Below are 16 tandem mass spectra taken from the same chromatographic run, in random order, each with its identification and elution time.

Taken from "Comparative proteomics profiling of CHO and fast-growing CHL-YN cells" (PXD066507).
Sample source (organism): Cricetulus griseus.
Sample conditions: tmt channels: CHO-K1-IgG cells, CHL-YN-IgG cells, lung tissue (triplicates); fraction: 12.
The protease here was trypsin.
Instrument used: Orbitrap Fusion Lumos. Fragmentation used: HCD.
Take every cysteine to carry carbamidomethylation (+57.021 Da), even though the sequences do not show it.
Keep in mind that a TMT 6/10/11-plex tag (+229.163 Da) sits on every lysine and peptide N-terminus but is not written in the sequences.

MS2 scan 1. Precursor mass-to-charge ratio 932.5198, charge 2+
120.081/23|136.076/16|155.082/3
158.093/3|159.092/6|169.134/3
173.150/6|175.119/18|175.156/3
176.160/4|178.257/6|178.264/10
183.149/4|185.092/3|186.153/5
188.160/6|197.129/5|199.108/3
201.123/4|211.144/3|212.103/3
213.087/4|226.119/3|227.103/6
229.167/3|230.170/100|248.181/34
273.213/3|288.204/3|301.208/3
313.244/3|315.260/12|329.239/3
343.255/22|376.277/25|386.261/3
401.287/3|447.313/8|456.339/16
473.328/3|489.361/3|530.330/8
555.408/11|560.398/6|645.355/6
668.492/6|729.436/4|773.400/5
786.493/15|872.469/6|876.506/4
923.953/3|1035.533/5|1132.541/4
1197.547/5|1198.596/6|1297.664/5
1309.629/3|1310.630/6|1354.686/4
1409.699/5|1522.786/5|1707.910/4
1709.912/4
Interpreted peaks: y1 +R at 175.119, y2 +L at 288.204, y3 +L at 401.287, y4 +E at 530.330, y5 +D at 645.355, y11 at 1309.629, b1 +L at 343.255, b2 +L at 456.339, b3 +V at 555.408, b4 +L at 668.492, y1-NH3 at 158.093, a1 at 315.260, imm(Y) at 136.076, tag ion at 230.170
Ranked matches:
  LLVLYSGEDDELLR	0.99
Eluted at 73.4 min

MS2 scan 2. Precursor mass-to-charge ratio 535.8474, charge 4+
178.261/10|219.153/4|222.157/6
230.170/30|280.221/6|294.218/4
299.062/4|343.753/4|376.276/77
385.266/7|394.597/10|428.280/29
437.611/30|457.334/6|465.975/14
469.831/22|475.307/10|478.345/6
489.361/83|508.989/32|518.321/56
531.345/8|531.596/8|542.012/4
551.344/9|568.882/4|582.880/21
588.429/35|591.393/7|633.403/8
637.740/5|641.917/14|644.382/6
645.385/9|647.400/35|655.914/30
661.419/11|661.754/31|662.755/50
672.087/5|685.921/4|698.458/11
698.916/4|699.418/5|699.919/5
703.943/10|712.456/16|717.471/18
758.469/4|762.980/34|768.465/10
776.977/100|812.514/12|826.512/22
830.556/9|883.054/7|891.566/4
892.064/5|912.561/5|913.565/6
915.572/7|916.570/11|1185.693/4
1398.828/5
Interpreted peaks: y1 +K at 376.276, y2 +L at 489.361, y3 +V at 588.429, y4 +E at 717.471, y5 +L at 830.556, y8 +PEE at 1185.693, b1++ +K at 294.218, b2++ +V at 343.753, b4++ +LR at 478.345, b6++ +PE at 591.393, b6+++ at 394.597, b7++ +E at 655.914, b7+++ at 437.611, b8++ +L at 712.456, b8+++ at 475.307, b9++ +E at 776.977, b9+++ at 518.321, b10++ +V at 826.512, b10+++ at 551.344, b11++ +L at 883.054, b4-NH3++ at 469.831, b6-NH3++ at 582.880, b7-NH3++ at 647.400, b8-NH3++ at 703.943, b9-NH3++ at 768.465, precursor-H2O++++ at 531.345, precursor-NH3++++ at 531.596, tag ion at 230.170
Ranked matches:
  KVLRPEELEVLK	0.99
Eluted at 56.2 min

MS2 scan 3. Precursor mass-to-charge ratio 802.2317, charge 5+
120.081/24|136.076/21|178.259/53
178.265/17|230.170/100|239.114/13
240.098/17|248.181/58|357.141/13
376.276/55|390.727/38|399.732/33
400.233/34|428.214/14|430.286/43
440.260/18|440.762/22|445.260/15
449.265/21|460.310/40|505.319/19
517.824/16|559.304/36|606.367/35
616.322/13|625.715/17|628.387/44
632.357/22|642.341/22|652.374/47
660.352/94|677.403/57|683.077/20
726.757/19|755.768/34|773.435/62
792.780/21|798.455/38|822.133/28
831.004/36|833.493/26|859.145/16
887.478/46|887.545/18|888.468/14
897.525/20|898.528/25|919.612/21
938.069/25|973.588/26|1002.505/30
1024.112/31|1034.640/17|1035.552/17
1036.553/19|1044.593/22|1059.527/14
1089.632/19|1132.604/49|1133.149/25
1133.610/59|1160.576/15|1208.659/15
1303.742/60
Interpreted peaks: y1 +K at 376.276, y3 +WK at 919.612, y3++ at 460.310, y4 +D at 1034.640, y4++ at 517.824, y7 +PGD at 1303.742, y7++ at 652.374, y8++ +K at 831.004, y9++ +I at 887.545, y10++ +T at 938.069, y10+++ at 625.715, y11++ +A at 973.588, y12++ +T at 1024.112, y12+++ at 683.077, y13++ +M at 1089.632, y13+++ at 726.757, y14++ +S at 1133.149, y14+++ at 755.768, y15+++ +Q at 798.455, y16+++ +A at 822.133, b2 +NT at 445.260, b3 +N at 559.304, b4 +T at 660.352, b5 +I at 773.435, b6 +N at 887.478, b4-H2O at 642.341, a4 at 632.357, tag ion at 230.170
Ranked matches:
  NTNTINNGTQQQAQSMTATIKPGDDWKK	0.99
Eluted at 53.2 min

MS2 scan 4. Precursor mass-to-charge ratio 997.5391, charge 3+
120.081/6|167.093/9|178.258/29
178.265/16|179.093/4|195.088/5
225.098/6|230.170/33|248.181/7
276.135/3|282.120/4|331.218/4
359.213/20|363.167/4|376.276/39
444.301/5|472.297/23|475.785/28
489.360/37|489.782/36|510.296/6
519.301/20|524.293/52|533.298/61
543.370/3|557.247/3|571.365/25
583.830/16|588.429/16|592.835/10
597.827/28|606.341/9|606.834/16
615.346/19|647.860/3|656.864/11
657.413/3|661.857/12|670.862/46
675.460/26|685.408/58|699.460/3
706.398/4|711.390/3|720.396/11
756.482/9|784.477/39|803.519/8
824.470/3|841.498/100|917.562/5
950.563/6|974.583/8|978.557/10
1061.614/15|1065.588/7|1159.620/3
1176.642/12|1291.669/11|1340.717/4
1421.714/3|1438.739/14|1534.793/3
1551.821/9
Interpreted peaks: y1 +K at 376.276, y2 +L at 489.360, y3 +V at 588.429, y4 +S at 675.460, y5 +Q at 803.519, y6 +N at 917.562, y7 +G at 974.583, y8 +S at 1061.614, y9 +D at 1176.642, y10 +D at 1291.669, y11 +F at 1438.739, y12 +L at 1551.821, b1 +E at 359.213, b2 +I at 472.297, b3 +V at 571.365, b4 +N at 685.408, b5 +V at 784.477, b6 +G at 841.498, b7 +H at 978.557, b7++ at 489.782, b8 +S at 1065.588, b8++ at 533.298, b9++ +F at 606.834, b10 +Q at 1340.717, b10++ at 670.862, b11++ +V at 720.396, y9-NH3 at 1159.620, y11-NH3 at 1421.714, y12-NH3 at 1534.793, b6-NH3 at 824.470, b8-H2O++ at 524.293, b9-H2O++ at 597.827, b10-H2O++ at 661.857, b11-H2O++ at 711.390, a1 at 331.218, a2 at 444.301, a3 at 543.370, a4 at 657.413, a5 at 756.482, a7 at 950.563, GH-CO internal at 167.093, GH internal at 195.088, HS internal at 225.098, FQ internal at 276.135, GHS internal at 282.120, SFQ internal at 363.167, imm(F) at 120.081, tag ion at 230.170
Ranked matches:
  EIVNVGHSFQVLFDDSGNQSVLK	0.99
Eluted at 72.3 min

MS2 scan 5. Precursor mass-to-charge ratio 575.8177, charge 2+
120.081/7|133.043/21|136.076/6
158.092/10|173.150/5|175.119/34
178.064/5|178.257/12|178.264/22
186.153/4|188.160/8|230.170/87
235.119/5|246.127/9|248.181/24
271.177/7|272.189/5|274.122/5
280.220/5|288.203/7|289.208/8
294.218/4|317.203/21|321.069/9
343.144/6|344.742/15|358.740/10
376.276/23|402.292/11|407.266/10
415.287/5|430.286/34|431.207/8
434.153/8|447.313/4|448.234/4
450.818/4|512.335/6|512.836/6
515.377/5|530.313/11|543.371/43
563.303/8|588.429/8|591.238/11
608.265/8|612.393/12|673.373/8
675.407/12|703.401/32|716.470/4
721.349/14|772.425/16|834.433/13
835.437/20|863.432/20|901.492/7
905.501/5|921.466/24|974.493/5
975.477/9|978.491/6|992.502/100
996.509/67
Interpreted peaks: y1 +R at 175.119, y2 +L at 288.203, y3 +C at 448.234, y4 +C at 608.265, y5 +L at 721.349, y6 +I at 834.433, b1 +S at 317.203, b2 +I at 430.286, b3 +L at 543.371, b4 +C at 703.401, b5 +C at 863.432, y1-NH3 at 158.092, y2-NH3 at 271.177, y3-NH3 at 431.207, y4-NH3 at 591.238, a1 at 289.208, a2 at 402.292, a3 at 515.377, a4 at 675.407, a5 at 835.437, LCC internal at 434.153, imm(C(cam)) at 133.043, tag ion at 230.170
Ranked matches:
  SILCCLR	0.99
Eluted at 56.2 min

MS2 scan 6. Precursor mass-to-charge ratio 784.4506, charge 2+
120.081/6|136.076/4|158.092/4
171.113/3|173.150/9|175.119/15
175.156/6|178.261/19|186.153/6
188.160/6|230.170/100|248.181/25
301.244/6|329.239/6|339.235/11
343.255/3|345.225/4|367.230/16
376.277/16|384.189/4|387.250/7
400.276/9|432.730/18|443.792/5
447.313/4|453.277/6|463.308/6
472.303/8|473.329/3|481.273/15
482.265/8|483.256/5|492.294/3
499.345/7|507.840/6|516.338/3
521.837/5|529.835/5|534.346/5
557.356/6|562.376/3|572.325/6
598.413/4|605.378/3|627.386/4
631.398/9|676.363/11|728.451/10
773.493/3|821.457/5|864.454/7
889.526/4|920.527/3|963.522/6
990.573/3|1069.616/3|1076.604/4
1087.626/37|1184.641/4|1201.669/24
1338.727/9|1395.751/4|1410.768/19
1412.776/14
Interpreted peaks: y1 +R at 175.119, y3 +LG at 345.225, y4 +F at 492.294, y5 +L at 605.378, y8 +ANV at 889.526, y9 +T at 990.573, y10 +P at 1087.626, y11 +N at 1201.669, b1 +H at 367.230, b2 +N at 481.273, b6 at 864.454, b6++ at 432.730, b7 +V at 963.522, b7++ at 482.265, b8 +L at 1076.604, y1-NH3 at 158.092, y10-H2O at 1069.616, y11-NH3 at 1184.641, a1 at 339.235, a2 at 453.277, NPTA internal at 384.189, PTANV internal at 483.256, imm(F) at 120.081, tag ion at 230.170
Ranked matches:
  HNPTANVLFLGR	0.99
Eluted at 53.8 min

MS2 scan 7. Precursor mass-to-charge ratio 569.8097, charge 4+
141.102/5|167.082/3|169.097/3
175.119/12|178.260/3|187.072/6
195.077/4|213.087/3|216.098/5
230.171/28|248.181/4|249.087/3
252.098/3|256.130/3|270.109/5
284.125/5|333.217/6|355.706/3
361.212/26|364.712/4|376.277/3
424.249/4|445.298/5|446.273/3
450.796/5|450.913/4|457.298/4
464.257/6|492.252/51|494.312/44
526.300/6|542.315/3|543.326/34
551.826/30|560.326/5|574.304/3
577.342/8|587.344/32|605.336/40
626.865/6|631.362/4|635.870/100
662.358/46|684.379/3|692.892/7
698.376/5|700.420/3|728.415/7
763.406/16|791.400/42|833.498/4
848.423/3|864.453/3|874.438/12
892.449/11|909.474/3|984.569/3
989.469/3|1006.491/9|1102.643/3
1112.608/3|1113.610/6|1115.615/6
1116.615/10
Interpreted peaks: y1 +R at 175.119, y4 +GTI at 446.273, y5 +P at 543.326, y6++ +K at 450.796, y7++ +S at 494.312, y8 +D at 1102.643, y8++ at 551.826, y9++ +A at 587.344, y10++ +P at 635.870, y10+++ at 424.249, y11++ +N at 692.892, b1 +M at 361.212, b2 +M at 492.252, b3 +L at 605.336, b4 +G at 662.358, b5 +E at 791.400, b6 +T at 892.449, b7 +N at 1006.491, y5-NH3 at 526.300, y10-H2O++ at 626.865, y11-NH3++ at 684.379, b6-H2O at 874.438, b7-NH3 at 989.469, a1 at 333.217, a2 at 464.257, a3 at 577.342, a5 at 763.406, a6 at 864.453, PA-CO internal at 141.102, PA internal at 169.097, GE internal at 187.072, TN internal at 216.098, PGT internal at 256.130, PAD internal at 284.125, SK internal at 445.298, DSK-H2O internal at 542.315, DSK internal at 560.326, ADSK internal at 631.362, PADSK internal at 728.415, tag ion at 230.171
Ranked matches:
  MMLGETNPADSKPGTIR	0.99
Eluted at 52.0 min

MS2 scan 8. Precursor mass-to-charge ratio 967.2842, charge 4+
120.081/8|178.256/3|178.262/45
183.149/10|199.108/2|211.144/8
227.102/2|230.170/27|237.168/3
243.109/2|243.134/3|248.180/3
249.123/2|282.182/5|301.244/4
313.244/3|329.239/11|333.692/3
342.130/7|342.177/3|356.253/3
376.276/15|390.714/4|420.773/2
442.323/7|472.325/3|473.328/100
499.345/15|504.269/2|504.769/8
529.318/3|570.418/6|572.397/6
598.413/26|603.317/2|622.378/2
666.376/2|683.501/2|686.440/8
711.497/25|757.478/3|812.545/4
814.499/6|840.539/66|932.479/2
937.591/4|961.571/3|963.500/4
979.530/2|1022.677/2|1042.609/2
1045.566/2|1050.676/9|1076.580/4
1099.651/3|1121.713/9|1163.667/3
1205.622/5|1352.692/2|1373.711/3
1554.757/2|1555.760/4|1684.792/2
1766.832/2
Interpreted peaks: y1 +K at 376.276, y2 +P at 473.328, y2++ at 237.168, y3 +V at 572.397, y4 +N at 686.440, y5 +A at 757.478, y6 +G at 814.499, y7 +F at 961.571, b1 +V at 329.239, b2 +I at 442.323, b3 +G at 499.345, b4 +V at 598.413, b5 +L at 711.497, b6 +E at 840.539, b7 +P at 937.591, b8 +L at 1050.676, b9 +A at 1121.713, b15++ at 1042.609, b17++ +LE at 1163.667, a1 at 301.244, a4 at 570.418, a5 at 683.501, a6 at 812.545, a8 at 1022.677, PL-CO internal at 183.149, EP-CO internal at 199.108, PL internal at 211.144, EP internal at 227.102, GAN internal at 243.109, LE internal at 243.134, TF internal at 249.123, PLA internal at 282.182, PED internal at 342.130, GANV internal at 342.177, YTK internal at 622.378, PEDYTK internal at 963.500, imm(F) at 120.081, tag ion at 230.170
Ranked matches:
  VIGVLEPLAPEDYTKLEFSDETFGANVPK	0.99
Eluted at 75.6 min

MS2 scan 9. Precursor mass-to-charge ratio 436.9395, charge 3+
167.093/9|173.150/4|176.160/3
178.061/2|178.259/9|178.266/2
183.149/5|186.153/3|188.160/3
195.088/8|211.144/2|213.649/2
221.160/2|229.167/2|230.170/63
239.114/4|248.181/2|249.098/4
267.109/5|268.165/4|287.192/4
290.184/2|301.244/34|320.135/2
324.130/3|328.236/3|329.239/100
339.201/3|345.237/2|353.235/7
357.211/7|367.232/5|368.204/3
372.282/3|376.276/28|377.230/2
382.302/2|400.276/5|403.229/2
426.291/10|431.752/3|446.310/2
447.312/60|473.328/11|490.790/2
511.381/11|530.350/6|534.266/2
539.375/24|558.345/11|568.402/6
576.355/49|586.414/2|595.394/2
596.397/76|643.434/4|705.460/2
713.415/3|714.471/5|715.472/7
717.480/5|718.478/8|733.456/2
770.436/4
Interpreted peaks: y1 +K at 376.276, y2 +A at 447.312, y3 +E at 576.355, y4 +H at 713.415, y4++ at 357.211, y5 +G at 770.436, y7++ +PL at 490.790, b1 +V at 329.239, b2 +P at 426.291, b3 +L at 539.375, b4 +G at 596.397, b5 +H at 733.456, b5++ at 367.232, b6++ +E at 431.752, y3-H2O at 558.345, a1 at 301.244, a3 at 511.381, a4 at 568.402, a5 at 705.460, GH-CO internal at 167.093, PL-CO internal at 183.149, GH internal at 195.088, PL internal at 211.144, HE-CO internal at 239.114, HE-H2O internal at 249.098, HE internal at 267.109, PLG internal at 268.165, GHE internal at 324.130, PLGHE internal at 534.266, tag ion at 230.170
Ranked matches:
  VPLGHEAK	0.99
Eluted at 35.4 min

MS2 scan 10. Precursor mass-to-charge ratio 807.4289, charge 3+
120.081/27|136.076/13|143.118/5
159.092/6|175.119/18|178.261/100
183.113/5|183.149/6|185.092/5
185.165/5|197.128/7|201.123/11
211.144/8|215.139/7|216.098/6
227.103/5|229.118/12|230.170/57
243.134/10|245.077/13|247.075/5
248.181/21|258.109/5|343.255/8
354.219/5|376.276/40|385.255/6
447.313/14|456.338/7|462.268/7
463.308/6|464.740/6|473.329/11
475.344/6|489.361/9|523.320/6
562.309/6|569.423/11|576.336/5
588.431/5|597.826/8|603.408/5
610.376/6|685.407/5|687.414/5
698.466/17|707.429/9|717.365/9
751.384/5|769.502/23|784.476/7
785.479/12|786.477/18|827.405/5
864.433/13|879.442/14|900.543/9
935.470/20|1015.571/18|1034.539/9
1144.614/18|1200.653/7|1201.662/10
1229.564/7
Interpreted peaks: y1 +R at 175.119, y6 at 717.365, y7 +F at 864.433, y8 +A at 935.470, y9 +V at 1034.539, b1 +L at 343.255, b2 +L at 456.338, b3 +L at 569.423, b4 +E at 698.466, b5 +A at 769.502, b6 +M at 900.543, b7 +D at 1015.571, b8 +E at 1144.614, imm(F) at 120.081, tag ion at 230.170
Ranked matches:
  LLLEAMDELEVAFNNTNVR	0.99
Eluted at 81.0 min

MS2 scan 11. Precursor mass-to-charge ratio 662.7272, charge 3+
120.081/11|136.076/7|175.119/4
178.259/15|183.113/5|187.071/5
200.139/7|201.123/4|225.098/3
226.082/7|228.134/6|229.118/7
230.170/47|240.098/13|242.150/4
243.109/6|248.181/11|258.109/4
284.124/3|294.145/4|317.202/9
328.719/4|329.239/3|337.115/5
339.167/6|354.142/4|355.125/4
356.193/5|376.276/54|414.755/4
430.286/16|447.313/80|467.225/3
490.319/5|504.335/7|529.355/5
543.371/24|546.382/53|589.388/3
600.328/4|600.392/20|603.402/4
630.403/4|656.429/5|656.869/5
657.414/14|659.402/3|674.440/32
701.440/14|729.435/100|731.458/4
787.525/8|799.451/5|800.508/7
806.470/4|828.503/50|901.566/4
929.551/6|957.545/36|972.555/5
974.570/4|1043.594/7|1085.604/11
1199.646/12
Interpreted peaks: y1 +K at 376.276, y2 +A at 447.313, y3 +V at 546.382, y4 +Q at 674.440, y5 +L at 787.525, y6 +N at 901.566, b1 +S at 317.202, b2 +L at 430.286, b3 +L at 543.371, b4 +G at 600.392, b5 +E at 729.435, b6 +V at 828.503, b7 +E at 957.545, b8 +Q at 1085.604, b9 +N at 1199.646, y3-NH3 at 529.355, y4-H2O at 656.429, y4-NH3 at 657.414, a5 at 701.440, a6 at 800.508, a7 at 929.551, GE internal at 187.071, NL-CO internal at 200.139, EV-CO internal at 201.123, NL internal at 228.134, EV internal at 229.118, EQ-H2O internal at 240.098, LQ internal at 242.150, QN internal at 243.109, EQ internal at 258.109, QNL internal at 356.193, tag ion at 230.170
Ranked matches:
  SLLGEVEQNLQVAK	0.99
Eluted at 71.7 min

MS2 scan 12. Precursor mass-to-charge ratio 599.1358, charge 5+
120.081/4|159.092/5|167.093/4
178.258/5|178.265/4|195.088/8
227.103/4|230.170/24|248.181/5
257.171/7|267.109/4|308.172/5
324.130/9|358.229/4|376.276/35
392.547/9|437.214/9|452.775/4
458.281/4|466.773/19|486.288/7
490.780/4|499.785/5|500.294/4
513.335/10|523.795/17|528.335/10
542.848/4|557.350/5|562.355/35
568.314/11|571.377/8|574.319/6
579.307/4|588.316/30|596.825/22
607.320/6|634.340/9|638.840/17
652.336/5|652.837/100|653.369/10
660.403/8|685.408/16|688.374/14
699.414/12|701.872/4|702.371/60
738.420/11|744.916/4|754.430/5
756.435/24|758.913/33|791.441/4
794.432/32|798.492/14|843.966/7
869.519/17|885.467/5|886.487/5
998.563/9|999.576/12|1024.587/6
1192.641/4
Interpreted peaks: y1 +K at 376.276, y2 +W at 562.355, y3 +H at 699.414, y4 +G at 756.435, y5 +L at 869.519, y6 +E at 998.563, y6++ at 499.785, y7++ +H at 568.314, y8 +G at 1192.641, y8++ at 596.825, y9++ +L at 653.369, y11++ +AV at 738.420, b1 +Q at 358.229, b4++ +GCK at 466.773, b5++ +N at 523.795, b6++ +E at 588.316, b7++ +E at 652.837, b8++ +V at 702.371, b9++ +L at 758.913, b10++ +A at 794.432, b11++ +V at 843.966, y6-H2O++ at 490.780, b6-H2O++ at 579.307, GH-CO internal at 167.093, GH internal at 195.088, HE internal at 267.109, LGH internal at 308.172, GHE internal at 324.130, LGHE internal at 437.214, imm(W) at 159.092, tag ion at 230.170
Ranked matches:
  QGCKNEEVLAVLGHELGHWK	0.99
Eluted at 66.6 min

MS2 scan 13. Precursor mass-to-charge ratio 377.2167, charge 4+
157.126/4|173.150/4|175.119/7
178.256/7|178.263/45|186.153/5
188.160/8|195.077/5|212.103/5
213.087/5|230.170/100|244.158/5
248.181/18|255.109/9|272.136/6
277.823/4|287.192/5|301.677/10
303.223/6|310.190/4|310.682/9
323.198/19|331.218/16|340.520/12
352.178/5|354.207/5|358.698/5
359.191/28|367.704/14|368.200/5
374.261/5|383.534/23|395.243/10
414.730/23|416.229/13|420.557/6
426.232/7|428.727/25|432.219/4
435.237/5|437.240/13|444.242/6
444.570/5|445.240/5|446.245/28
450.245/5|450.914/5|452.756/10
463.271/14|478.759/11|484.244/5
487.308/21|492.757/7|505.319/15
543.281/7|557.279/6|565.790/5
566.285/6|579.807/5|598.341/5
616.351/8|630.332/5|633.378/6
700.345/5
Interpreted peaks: y2 +EK at 505.319, y3 +Q at 633.378, y4++ +R at 395.243, y5++ +D at 452.756, y6+++ +R at 354.207, b1 +T at 331.218, b2 +D at 446.245, b3++ +R at 301.677, b4++ +D at 359.191, b5++ +R at 437.240, b7++ +QE at 565.790, y2-H2O at 487.308, y2-H2O++ at 244.158, y3-NH3 at 616.351, y5-NH3++ at 444.242, y7-NH3++ at 579.807, b4-NH3 at 700.345, b5-NH3++ at 428.727, b6-NH3++ at 492.757, b7-NH3++ at 557.279, a1 at 303.223, tag ion at 230.170
Ranked matches:
  TDRDRQEK	0.99
Eluted at 13.4 min

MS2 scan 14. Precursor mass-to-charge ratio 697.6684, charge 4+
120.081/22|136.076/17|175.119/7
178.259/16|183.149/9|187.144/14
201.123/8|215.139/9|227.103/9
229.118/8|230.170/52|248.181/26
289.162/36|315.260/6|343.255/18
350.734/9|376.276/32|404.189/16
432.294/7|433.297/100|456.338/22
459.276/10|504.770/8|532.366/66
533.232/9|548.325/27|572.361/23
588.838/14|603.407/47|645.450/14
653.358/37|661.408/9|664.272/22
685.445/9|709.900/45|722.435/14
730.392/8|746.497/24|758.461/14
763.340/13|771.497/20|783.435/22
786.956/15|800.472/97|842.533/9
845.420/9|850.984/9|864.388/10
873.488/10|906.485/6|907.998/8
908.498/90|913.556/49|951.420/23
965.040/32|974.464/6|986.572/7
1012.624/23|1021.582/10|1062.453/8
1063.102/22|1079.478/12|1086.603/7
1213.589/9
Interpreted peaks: y1 +K at 376.276, y2 +G at 433.297, y3 +V at 532.366, y4 +I at 645.450, y5 +T at 746.497, b1 +I at 343.255, b2 +I at 456.338, b3 +F at 603.407, b5 +PA at 771.497, b6 +A at 842.533, b8 +ED at 1086.603, b9++ +K at 722.435, b10++ +E at 786.956, b11++ +Q at 850.984, b12++ +D at 908.498, b13++ +L at 965.040, b14++ +I at 1021.582, b15-H2O++ at 1063.102, a1 at 315.260, IT-CO internal at 187.144, DL-CO internal at 201.123, IT internal at 215.139, DL internal at 229.118, DKEQ internal at 730.392, imm(F) at 120.081, tag ion at 230.170
Ranked matches:
  IIFPAAEDKEQDLITIVGK	0.99
Eluted at 73.6 min

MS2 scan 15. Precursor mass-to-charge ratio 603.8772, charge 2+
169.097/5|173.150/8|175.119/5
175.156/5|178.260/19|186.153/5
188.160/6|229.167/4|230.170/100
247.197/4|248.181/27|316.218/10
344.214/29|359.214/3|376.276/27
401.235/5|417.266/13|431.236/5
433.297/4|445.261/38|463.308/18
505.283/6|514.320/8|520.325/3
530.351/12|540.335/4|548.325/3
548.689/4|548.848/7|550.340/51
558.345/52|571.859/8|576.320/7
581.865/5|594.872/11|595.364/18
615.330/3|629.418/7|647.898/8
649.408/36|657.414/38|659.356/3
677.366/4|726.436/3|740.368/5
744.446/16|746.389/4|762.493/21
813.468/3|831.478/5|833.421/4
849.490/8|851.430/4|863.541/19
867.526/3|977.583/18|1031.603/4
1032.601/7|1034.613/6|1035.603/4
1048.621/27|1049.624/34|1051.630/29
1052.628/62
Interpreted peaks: y1 +K at 376.276, y2 +S at 463.308, y3 +S at 550.340, y4 +V at 649.408, y5 +L at 762.493, y6 +T at 863.541, b1 +N at 344.214, b2 +T at 445.261, b3 +L at 558.345, b4 +V at 657.414, b5 +S at 744.446, b6 +S at 831.478, b3-H2O at 540.335, b5-H2O at 726.436, b6-H2O at 813.468, a1 at 316.218, a2 at 417.266, a3 at 530.351, a4 at 629.418, precursor-H2O++ at 594.872, precursor-NH3++ at 595.364, tag ion at 230.170
Ranked matches:
  NTLVSSK	0.99
Eluted at 37.3 min

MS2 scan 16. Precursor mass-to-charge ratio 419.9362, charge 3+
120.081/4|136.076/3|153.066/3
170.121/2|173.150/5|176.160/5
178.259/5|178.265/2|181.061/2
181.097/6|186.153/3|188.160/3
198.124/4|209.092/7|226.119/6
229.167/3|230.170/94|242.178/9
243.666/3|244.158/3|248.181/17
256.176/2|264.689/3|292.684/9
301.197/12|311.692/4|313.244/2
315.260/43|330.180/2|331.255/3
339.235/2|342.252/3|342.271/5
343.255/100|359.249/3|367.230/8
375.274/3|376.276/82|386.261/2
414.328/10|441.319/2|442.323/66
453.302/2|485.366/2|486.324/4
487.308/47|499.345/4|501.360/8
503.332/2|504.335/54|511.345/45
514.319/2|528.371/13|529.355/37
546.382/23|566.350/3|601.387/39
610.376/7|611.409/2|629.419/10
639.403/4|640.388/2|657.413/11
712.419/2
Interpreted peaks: y1 +K at 376.276, y2 +Q at 504.335, y3 +P at 601.387, y3++ at 301.197, b1 +I at 343.255, b2 +V at 442.323, b3 +S at 529.355, b4 +Q at 657.413, y1-NH3 at 359.249, y2-H2O at 486.324, y2-NH3 at 487.308, y2-NH3++ at 244.158, y3-NH3++ at 292.684, y4-NH3 at 712.419, b3-H2O at 511.345, b4-H2O at 639.403, b4-NH3 at 640.388, a1 at 315.260, a2 at 414.328, a3 at 501.360, a4 at 629.419, QP-CO internal at 198.124, QP internal at 226.119, tag ion at 230.170
Ranked matches:
  IVSQPQK	0.99
Eluted at 37.5 min